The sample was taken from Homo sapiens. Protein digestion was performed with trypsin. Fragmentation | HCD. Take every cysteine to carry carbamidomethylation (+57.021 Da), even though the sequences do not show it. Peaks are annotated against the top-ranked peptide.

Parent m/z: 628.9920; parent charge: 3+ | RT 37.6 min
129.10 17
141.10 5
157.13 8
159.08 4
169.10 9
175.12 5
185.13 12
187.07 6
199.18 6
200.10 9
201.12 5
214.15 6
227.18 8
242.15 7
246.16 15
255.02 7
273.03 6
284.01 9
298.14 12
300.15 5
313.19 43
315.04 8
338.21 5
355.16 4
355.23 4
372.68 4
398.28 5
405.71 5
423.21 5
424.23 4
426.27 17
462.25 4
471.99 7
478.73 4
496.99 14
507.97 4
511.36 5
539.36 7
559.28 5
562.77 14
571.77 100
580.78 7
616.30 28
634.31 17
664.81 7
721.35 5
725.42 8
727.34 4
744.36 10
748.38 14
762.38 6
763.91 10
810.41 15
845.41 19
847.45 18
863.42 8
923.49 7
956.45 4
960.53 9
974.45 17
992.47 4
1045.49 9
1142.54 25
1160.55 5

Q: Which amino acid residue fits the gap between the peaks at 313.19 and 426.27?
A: With a residue mass of 113.08, leucine or isoleucine (L/I) matches the gap of 113.08.

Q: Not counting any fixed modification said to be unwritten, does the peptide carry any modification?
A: Negative.

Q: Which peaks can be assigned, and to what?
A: 175.12: y1 +R; 246.16: y2 +A; 634.31: y6; 762.38: y7 +Q; 863.42: y8 +T; 992.47: y9 +E; 1160.55: y11 +PA; 580.78: y11++; 185.13: b2 +LA; 313.19: b3 +Q; 426.27: b4 +L; 539.36: b5 +L; 725.42: b7 +GE; 559.28: y5-H2O; 616.30: y6-H2O; 744.36: y7-H2O; 372.68: y7-H2O++; 845.41: y8-H2O; 423.21: y8-H2O++; 974.45: y9-H2O; 1045.49: y10-H2O; 1142.54: y11-H2O; 571.77: y11-H2O++; 664.81: y13-H2O++; 721.35: y14-H2O++; 157.13: a2; 398.28: a4; 511.36: a5; 141.10: internal PA-CO; 159.08: internal GT; 169.10: internal PA; 187.07: internal GE; 199.18: internal LL-CO; 200.10: internal AQ; 214.15: internal QL-CO; 227.18: internal LL; 242.15: internal QL; 298.14: internal EPA; 300.15: internal LGE; 355.16: internal GEPA; 355.23: internal QLL

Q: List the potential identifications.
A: LAQLLGEPAETQGTTEAR - 99%